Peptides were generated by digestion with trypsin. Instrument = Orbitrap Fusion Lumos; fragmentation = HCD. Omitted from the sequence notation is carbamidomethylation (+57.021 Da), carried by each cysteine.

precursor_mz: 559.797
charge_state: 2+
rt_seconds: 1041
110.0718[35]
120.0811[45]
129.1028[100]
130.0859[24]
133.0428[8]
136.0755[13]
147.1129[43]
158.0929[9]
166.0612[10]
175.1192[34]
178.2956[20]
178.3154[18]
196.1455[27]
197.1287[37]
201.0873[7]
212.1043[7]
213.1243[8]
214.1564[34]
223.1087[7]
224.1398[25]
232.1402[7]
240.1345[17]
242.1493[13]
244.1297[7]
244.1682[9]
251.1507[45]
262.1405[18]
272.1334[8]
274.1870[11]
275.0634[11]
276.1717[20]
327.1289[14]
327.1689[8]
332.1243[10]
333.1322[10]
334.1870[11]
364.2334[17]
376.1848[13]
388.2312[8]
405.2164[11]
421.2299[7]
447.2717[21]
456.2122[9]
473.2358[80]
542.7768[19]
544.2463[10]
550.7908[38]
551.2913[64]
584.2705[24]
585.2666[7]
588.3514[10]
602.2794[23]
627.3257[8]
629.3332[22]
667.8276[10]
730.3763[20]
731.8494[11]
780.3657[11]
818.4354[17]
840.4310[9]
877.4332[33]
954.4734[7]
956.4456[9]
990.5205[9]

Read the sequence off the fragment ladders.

Neutral mass 1117.579 Da (precursor m/z 559.797, 2+).

y ions, from the C-terminus, starting at water plus a proton (19.018):
y1 147.1129: +128.0951 = K
y2 262.1405: +115.0276 = D
y3 376.1848: +114.0443 = N
y4 473.2358: +97.0510 = P
y5 602.2794: +129.0436 = E
y6 730.3763: +128.0969 = K
y7 877.4332: +147.0569 = F
y8 990.5205: +113.0873 = L/I
Delta mass, final y ion to intact peptide (MH+): 128.07 = Q

Peptide: QLFKEPNDK | calculated mass: 1117.577 Da. Note that the steps do not separate L from I.

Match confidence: 99%
Peak labels: y1 147.11 | y2 262.14 | y3 376.18 | y4 473.24 | y5 602.28 | y6 730.38 | y7 877.43 | y8 990.52 | b2 242.15 | y1-H2O 129.10 | y1-NH3 130.09 | y2-H2O 244.13 | y4-NH3 456.21 | y5-H2O 584.27 | b2-H2O 224.14 | b5-NH3 629.33 | b7-NH3 840.43 | b8-H2O 954.47 | a2 214.16 | prec-H2O 2+ 550.79 | prec-NH3 2+ 551.29 | int PN 212.10 | int FK 276.17 | int PND 327.13 | int FKE 405.22 | immonium F 120.08